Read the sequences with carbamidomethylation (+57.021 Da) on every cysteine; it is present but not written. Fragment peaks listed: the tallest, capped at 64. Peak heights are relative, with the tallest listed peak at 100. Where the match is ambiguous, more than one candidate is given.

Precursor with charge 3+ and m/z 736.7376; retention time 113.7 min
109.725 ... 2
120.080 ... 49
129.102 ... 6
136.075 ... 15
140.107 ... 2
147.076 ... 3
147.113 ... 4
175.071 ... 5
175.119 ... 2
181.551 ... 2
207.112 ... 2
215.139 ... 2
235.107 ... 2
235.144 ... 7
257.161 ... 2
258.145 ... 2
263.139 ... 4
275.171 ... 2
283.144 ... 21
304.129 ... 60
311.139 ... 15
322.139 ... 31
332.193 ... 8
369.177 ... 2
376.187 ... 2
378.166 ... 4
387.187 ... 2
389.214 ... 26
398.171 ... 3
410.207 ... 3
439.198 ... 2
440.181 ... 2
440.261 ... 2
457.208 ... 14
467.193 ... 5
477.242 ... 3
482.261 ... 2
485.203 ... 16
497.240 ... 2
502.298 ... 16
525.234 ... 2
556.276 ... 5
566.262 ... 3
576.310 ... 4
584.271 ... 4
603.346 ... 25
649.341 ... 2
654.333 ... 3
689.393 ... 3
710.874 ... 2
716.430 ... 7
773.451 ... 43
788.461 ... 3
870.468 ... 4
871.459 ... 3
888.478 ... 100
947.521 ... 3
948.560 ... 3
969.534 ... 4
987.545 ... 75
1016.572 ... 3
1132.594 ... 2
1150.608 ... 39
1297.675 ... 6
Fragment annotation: none made
Assignment: no peptide assigned

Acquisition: The study's record names Escherichia coli and Homo sapiens. Proteins were subjected to digestion with trypsin. Recorded with HCD fragmentation (instrument: Orbitrap Eclipse).